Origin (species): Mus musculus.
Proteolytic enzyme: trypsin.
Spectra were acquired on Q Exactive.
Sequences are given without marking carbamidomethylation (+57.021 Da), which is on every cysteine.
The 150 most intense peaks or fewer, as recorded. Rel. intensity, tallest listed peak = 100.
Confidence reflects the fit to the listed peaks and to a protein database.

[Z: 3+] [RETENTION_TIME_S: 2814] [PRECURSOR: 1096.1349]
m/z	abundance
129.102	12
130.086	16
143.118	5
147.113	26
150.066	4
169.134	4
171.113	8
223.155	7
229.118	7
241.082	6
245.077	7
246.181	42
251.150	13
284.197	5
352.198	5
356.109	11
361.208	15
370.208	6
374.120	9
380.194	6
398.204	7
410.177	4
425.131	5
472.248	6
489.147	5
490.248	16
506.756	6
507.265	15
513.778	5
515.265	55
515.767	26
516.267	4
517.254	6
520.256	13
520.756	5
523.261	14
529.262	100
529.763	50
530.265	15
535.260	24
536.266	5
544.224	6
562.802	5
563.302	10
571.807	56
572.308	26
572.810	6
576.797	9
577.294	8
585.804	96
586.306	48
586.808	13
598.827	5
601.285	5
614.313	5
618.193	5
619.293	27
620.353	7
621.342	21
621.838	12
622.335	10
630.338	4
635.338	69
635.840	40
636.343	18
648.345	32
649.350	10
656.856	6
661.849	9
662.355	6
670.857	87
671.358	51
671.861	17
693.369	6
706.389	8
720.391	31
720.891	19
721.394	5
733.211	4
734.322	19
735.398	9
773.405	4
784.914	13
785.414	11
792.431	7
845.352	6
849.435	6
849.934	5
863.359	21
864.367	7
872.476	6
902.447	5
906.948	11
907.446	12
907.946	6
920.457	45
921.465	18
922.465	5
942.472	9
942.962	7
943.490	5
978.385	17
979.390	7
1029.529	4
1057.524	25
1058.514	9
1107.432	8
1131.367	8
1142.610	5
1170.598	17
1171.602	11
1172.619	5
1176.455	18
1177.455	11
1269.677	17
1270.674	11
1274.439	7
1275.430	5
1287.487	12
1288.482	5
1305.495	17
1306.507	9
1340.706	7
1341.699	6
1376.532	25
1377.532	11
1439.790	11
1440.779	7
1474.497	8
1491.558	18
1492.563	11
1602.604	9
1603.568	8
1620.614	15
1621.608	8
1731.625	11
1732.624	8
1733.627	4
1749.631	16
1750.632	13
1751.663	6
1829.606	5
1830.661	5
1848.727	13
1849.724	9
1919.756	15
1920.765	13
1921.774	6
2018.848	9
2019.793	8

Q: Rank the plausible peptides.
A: GSGPVHISGQHLVAVEEDAES(ph)EDEDEEDVK
Confidence: almost certain

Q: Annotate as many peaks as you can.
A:
147.11	y1 +K
246.18	y2 +V
361.21	y3 +D
490.25	y4 +E
619.29	y5 +E
734.32	y6 +D
863.36	y7 +E
978.39	y8 +D
1107.43	y9 +E
1274.44	y10 +S(ph)
1474.50	y12 +AE
398.20	b5
535.26	b6 +H
648.35	b7 +I
920.46	b10 +SGQ
1057.52	b11 +H
529.26	b11(2+)
1170.60	b12 +L
585.80	b12(2+)
1269.68	b13 +V
635.34	b13(2+)
1340.71	b14 +A
670.86	b14(2+)
1439.79	b15 +V
720.39	b15(2+)
784.91	b16(2+) +E
849.44	b17(2+) +E
906.95	b18(2+) +D
942.47	b19(2+) +A
129.10	y1-H2O
130.09	y1-NH3
601.29	y5-H2O
845.35	y7-H2O
1176.46	y10-H3PO4
1305.50	y11-H3PO4
1376.53	y12-H3PO4
1491.56	y13-H3PO4
1620.61	y14-H3PO4
1749.63	y15-H3PO4
1829.61	y15-H2O
1848.73	y16-H3PO4
1919.76	y17-H3PO4
380.19	b5-H2O
517.25	b6-H2O
630.34	b7-H2O
902.45	b10-H2O
520.26	b11-H2O(2+)
576.80	b12-H2O(2+)
661.85	b14-H2O(2+)
370.21	a5
507.27	a6
620.35	a7
1029.53	a11
1142.61	a12
143.12	internal VA-CO
171.11	internal VA
223.16	internal HI-CO
229.12	internal VE
245.08	internal ED
251.15	internal HI
284.20	internal LVA
356.11	internal EED-H2O
374.12	internal EED
410.18	internal SGQH
489.15	internal EDED
520.76	b11-H2O(2+) 13C
529.76	b11(2+) 13C
530.27	b11(2+) 13C2
536.27	b6 13C
577.29	b12-H2O(2+) 13C
586.31	b12(2+) 13C
586.81	b12(2+) 13C2
635.84	b13(2+) 13C
636.34	b13(2+) 13C2
649.35	b7 13C
662.36	b14-H2O(2+) 13C
671.36	b14(2+) 13C
671.86	b14(2+) 13C2
720.89	b15(2+) 13C
721.39	b15(2+) 13C2
785.41	b16(2+) 13C
849.93	b17(2+) 13C
864.37	y7 13C
907.45	b18(2+) 13C
907.95	b18(2+) 13C2
921.47	b10 13C
922.47	b10 13C2
979.39	y8 13C
1171.60	b12 13C
1177.46	y10-H3PO4 13C
1270.67	b13 13C
1306.51	y11-H3PO4 13C
1341.70	b14 13C
1377.53	y12-H3PO4 13C
1492.56	y13-H3PO4 13C
1621.61	y14-H3PO4 13C
1750.63	y15-H3PO4 13C
1849.72	y16-H3PO4 13C
1920.77	y17-H3PO4 13C
1921.77	y17-H3PO4 13C2

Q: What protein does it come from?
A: Nucleophosmin (Npm1, Q61937), residues 105 to 134.

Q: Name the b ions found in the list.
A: b5, b6, b7, b10, b11, b12, b13, b14, b15, b16, b17, b18 and b19.

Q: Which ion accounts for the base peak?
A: The ion observed at m/z 529.262 is b11(2+). It represents the first 11 residues (GSGPVHISGQH), charge 2+.